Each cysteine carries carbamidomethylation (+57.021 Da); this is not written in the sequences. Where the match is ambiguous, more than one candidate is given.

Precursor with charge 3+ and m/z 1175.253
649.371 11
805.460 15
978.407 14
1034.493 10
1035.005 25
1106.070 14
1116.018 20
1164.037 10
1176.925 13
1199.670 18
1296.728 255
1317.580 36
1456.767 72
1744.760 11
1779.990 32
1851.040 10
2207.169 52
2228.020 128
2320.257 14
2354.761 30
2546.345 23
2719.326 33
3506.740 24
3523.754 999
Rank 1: CTEEGKWSPELPVCAPIICPPPSIPTFATLR (0.90)
Modified residues: only the fixed ones; Calculated mass: 3522.7350 Da; Share of listed intensity explained: 92%; Bonds covered: 9 of 30; Protein match: Beta-2-glycoprotein 1 (APOH, P02749); Protein positions: 124-154; Organism: Homo sapiens; Neutral mass: 3522.737 Da; Order not shown by the fragments: C1-S8, P9-E10, P12-C14, P16-I18, P21-I24, P25-R31
Identified fragments: 3523.75 [prec], 1296.73 [y12], 2228.02 [b19], 1456.77 [y13], 2207.17 [y20], 1317.58 [b11], 2719.33 [b24], 1779.99 [y16], 2546.35 [y23], 1199.67 [y11], 805.46 [y7], 2320.26 [y21], 978.41 [b8], 1744.76 [b15], 1851.04 [y17], 1034.49 [b18++]

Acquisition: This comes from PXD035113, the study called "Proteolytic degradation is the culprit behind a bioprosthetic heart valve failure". The material is from Homo sapiens. The study asks which factors drive structural valve deterioration of bioprosthetic heart valves fixed with ethylene glycol diglycidyl ether (EGDE) instead of glutaraldehyde. Proteomes of EGDE-treated bioprosthetic valves explanted because of structural valve deterioration were compared with native aortic valves excised for calcific aortic valve disease. Proteolysis: trypsin. Instrument = maXis.